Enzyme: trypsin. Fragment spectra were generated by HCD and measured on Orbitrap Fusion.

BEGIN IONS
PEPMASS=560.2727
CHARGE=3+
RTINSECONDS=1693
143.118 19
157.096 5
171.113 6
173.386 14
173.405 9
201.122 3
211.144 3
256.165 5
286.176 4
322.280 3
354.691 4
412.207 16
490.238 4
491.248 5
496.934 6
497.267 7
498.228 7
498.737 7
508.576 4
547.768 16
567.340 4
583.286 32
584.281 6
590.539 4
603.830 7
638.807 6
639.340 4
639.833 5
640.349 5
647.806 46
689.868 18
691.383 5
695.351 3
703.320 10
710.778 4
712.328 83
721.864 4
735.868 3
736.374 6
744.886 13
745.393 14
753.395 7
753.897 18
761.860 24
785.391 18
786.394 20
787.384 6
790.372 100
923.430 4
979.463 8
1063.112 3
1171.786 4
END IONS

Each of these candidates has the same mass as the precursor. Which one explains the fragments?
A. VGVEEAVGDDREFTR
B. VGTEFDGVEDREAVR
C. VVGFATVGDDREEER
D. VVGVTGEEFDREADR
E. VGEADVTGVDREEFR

It's A: VGVEEAVGDDREFTR. Ion types: b and y; matched: 11 for A, 5 for B, 3 for C, 3 for D and 4 for E.

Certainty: 99%
Fragment ions: 143.118 is int. AV-CO; 157.096 is b2+; 171.113 is int. AV; 256.165 is b3+; 354.691 is y5++; 412.207 is y6++; 498.228 is y8++; 547.768 is y9++; 583.286 is y10++; 638.807 is y11-H2O++; 647.806 is y11++; 703.320 is y12-H2O++; 712.328 is y12++; 761.860 is y13++; 790.372 is y14++